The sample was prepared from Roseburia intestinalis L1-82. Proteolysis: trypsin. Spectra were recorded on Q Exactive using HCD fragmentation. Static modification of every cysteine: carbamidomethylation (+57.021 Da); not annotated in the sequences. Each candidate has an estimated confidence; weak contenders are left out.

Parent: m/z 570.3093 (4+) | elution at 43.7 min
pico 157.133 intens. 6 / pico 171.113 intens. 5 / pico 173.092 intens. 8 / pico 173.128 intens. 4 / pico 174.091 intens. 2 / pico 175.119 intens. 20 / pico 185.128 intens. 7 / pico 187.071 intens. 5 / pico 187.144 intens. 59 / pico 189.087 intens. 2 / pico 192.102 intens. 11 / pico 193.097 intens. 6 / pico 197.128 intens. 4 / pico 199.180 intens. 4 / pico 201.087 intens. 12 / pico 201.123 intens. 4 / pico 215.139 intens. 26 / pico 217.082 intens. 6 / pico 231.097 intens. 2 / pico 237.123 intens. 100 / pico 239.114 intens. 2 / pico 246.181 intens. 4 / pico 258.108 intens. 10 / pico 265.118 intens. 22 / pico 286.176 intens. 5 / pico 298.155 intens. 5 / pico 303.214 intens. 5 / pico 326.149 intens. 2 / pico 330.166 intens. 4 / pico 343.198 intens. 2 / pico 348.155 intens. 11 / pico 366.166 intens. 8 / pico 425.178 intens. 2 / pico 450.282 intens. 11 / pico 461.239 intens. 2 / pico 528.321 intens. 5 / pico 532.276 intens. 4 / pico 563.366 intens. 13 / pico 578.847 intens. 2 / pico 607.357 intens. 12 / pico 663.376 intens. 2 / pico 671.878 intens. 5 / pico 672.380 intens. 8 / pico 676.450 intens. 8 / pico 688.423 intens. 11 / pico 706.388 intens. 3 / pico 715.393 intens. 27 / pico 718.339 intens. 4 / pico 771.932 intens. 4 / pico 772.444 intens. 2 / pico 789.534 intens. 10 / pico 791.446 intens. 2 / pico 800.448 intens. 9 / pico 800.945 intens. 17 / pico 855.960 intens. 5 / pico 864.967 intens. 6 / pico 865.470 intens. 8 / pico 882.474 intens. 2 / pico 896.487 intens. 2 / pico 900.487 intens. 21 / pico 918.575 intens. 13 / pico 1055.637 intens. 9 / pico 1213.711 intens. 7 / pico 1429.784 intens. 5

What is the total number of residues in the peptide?
20 residues long.

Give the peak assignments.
{"157.13": "internal-LA-CO", "171.11": "internal-GL", "173.09": "internal-AE-CO", "173.13": "internal-LS-CO", "175.12": "y1", "185.13": "internal-LA", "187.07": "internal-EG", "187.14": "internal-TL-CO", "189.09": "internal-SE-CO", "197.13": "internal-TL-H2O", "201.09": "internal-AE", "201.12": "internal-LS", "215.14": "internal-TL", "217.08": "internal-SE", "237.12": "a2", "239.11": "internal-TH", "258.11": "internal-AEG", "265.12": "b2", "286.18": "internal-TLA", "303.21": "y2", "330.17": "internal-LSE", "348.16": "b3-H2O", "366.17": "b3", "425.18": "internal-EGTH", "450.28": "y3", "461.24": "b4-H2O", "528.32": "y8++", "532.28": "b5-H2O", "563.37": "y4", "578.85": "y9++", "607.36": "y10++", "671.88": "y11++", "672.38": "y11++ 13C", "676.45": "y5", "706.39": "y12-H2O++", "715.39": "y12++", "718.34": "b7-H2O", "771.93": "y13++", "789.53": "y6", "791.45": "y14-H2O++", "800.45": "y14++", "800.95": "y14++ 13C", "855.96": "y15-H2O++", "864.97": "y15++", "865.47": "y15++ 13C", "900.49": "y16++", "918.58": "y7", "1055.64": "y8", "1213.71": "y10", "1429.78": "y12"}

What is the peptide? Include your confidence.
TYTLAEGLSEGTHELLLFKR (confident, 99%)